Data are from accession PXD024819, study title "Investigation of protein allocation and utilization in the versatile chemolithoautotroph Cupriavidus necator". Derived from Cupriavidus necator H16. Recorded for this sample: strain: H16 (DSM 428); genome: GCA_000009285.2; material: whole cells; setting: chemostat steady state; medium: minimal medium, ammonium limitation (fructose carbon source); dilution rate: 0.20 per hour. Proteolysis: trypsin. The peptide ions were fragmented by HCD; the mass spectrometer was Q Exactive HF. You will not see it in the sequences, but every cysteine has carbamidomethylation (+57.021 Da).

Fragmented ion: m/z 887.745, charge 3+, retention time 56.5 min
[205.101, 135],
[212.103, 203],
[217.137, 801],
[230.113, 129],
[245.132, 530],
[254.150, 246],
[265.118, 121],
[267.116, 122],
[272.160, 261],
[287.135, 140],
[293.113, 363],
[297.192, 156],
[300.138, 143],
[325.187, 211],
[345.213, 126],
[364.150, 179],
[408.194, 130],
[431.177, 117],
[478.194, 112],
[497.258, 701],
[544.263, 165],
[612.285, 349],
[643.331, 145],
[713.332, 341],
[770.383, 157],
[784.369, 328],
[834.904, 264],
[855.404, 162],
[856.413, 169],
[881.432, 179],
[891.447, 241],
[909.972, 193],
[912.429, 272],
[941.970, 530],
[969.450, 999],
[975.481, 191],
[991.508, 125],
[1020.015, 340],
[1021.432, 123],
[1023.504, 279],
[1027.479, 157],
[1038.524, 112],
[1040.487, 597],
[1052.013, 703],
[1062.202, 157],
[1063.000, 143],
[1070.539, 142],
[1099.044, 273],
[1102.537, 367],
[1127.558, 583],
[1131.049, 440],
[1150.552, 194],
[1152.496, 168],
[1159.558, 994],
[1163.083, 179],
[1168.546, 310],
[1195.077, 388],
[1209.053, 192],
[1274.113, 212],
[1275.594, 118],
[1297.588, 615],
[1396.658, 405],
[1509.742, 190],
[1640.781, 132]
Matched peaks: [(212.10, "internal-NP"), (217.14, "a2"), (245.13, "b2"), (265.12, "internal-YE-CO"), (293.11, "internal-YE"), (300.14, "internal-PMA"), (364.15, "internal-YEA"), (408.19, "b3"), (431.18, "internal-PMAM"), (478.19, "internal-YEAN"), (497.26, "y4"), (544.26, "internal-PMAML"), (612.29, "y5"), (643.33, "internal-PMAMLV"), (713.33, "y6"), (784.37, "y7"), (855.40, "y8"), (856.41, "y17^2"), (912.43, "y9"), (969.45, "y10"), (1027.48, "y20^2"), (1040.49, "y11"), (1063.00, "y21^2"), (1152.50, "b10"), (1168.55, "y12"), (1209.05, "y23^2"), (1297.59, "y13"), (1396.66, "y14"), (1509.74, "y15"), (1640.78, "y16")]
Top candidate: LMYEANPMAMLVEQAGGAATN(+0.98)GHQR
Estimated probability: 0.99
Other contenders: none close
Molecular formula: C111H177N33O37S3
Calculated mass: 2660.2145 Da
Share of listed intensity explained: 51%
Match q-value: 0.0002
Taxon: Cupriavidus necator